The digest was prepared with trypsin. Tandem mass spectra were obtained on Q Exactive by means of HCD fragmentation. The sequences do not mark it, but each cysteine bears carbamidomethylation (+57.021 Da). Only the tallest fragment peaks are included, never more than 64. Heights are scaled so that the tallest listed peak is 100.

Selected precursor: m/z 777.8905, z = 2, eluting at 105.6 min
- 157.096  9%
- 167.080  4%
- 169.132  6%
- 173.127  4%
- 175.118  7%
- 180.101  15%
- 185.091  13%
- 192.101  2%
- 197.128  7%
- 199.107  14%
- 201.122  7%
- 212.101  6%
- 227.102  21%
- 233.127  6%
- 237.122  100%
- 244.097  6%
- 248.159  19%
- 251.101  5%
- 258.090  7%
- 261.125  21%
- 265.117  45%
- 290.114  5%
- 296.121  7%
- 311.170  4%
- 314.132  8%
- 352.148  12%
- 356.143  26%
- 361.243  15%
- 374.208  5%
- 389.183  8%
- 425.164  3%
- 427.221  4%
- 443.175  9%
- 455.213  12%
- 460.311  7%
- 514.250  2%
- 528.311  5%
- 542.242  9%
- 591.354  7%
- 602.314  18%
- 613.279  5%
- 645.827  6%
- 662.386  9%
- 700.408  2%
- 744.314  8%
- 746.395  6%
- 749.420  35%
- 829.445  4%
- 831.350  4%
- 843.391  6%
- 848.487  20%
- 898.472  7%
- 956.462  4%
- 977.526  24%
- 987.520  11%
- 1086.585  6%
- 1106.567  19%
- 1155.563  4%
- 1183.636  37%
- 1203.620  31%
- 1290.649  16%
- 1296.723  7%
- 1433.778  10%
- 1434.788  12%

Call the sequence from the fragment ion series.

The 2+ precursor ion, m/z 777.8905, has neutral mass 1553.766 Da.

y-ion ladder, read starting at the C-terminus, from H2O plus a proton (19.018):
y2 248.159: +229.141 = tentatively K + T, order unknown
y3 361.243: +113.084 = L/I
y4 460.311: +99.068 = V
y5 591.354: +131.043 = M
y6 662.386: +71.032 = A
y7 749.420: +87.034 = S
y8 848.487: +99.067 = V
y9 977.526: +129.039 = E
y10 1106.567: +129.041 = E
y11 1203.620: +97.053 = P
y12 1290.649: +87.029 = S
From the last y ion to the whole peptide (MH+): 264.12 = tentatively T + Y, order unknown

From the N-terminus, the b series, with one proton (1.007) as its origin:
b2 265.117: +264.110 = tentatively T + Y, order unknown
b3 352.148: +87.031 = S

Putting the steps together: [gap 264.110]SPEEVSAMVL[gap 229.141]. This is not a full sequence. Any L could be I.

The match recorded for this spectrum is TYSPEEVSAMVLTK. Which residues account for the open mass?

The gap of 264.110 is TY, calculated 264.111.
The gap of 229.141 is TK, calculated 229.143.
Calculated mass 1553.765 Da; observed 1553.766 Da.

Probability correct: 0.99
Annotated peaks: 157.10 int SP-CO; 167.08 int SP-H2O; 185.09 int SP; 199.11 int PE-CO; 227.10 int PE; 237.12 a(2); 248.16 y(2); 251.10 int YS; 265.12 b(2); 290.11 int SAM; 296.12 int SPE-H2O; 314.13 int SPE; 352.15 b(3); 356.14 int PEE; 361.24 y(3); 389.18 int VSAM; 443.18 int SPEE; 455.21 int PEEV; 460.31 y(4); 542.24 int PEEVS; 591.35 y(5); 602.31 y(11)(2+); 613.28 int PEEVSA; 645.83 y(12)(2+); 662.39 y(6); 749.42 y(7); 848.49 y(8); 977.53 y(9); 1106.57 y(10); 1203.62 y(11); 1290.65 y(12)